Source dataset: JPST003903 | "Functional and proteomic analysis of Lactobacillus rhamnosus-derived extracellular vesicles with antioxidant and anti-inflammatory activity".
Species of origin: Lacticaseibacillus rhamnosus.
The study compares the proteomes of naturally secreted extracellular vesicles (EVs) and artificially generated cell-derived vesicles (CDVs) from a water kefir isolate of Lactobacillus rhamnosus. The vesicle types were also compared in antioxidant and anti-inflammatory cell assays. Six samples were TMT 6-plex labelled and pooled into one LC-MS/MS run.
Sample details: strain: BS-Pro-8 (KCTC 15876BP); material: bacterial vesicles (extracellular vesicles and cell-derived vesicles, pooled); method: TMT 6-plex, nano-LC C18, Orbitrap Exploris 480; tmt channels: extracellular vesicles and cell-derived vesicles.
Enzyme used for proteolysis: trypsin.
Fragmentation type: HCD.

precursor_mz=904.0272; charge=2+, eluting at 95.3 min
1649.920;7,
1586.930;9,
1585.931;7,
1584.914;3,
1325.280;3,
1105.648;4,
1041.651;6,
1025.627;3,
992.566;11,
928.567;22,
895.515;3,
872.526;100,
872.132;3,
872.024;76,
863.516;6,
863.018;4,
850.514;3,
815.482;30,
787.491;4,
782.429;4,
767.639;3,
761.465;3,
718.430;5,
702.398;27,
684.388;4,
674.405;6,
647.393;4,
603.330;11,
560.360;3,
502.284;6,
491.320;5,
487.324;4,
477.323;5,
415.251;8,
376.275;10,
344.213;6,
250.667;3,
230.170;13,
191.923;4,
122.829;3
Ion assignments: 376.275 -> y1 | 477.323 -> y2 | 782.429 -> y5 | 895.515 -> y6 | 992.566 -> y7 | 1105.648 -> y8 | 344.213 -> b1 | 415.251 -> b2 | 502.284 -> b3 | 603.330 -> b4 | 702.398 -> b5 | 815.482 -> b6 | 1025.627 -> b8 | 560.360 -> y3-CH4SO | 647.393 -> y4-CH4SO | 718.430 -> y5-CH4SO | 928.567 -> y7-CH4SO | 1041.651 -> y8-CH4SO | 684.388 -> b5-H2O | 674.405 -> a5 | 787.491 -> a6 | 872.024 -> parent-CH4SO++ | 230.170 -> cleaved tag | 872.526 -> parent-CH4SO++ isotope
Sequence: [TMT6plex]-NASTVLPIASM[Oxidation]TK[TMT6plex]
Est. probability: 99%
Not ruled out: -
Monoisotopic mass: 1806.0327 Da
Intensity explained: 84%
Bonds covered: 10 of 12
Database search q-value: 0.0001
Neutral mass: 1806.040 Da
Order not fixed by the main ion series: A9-M11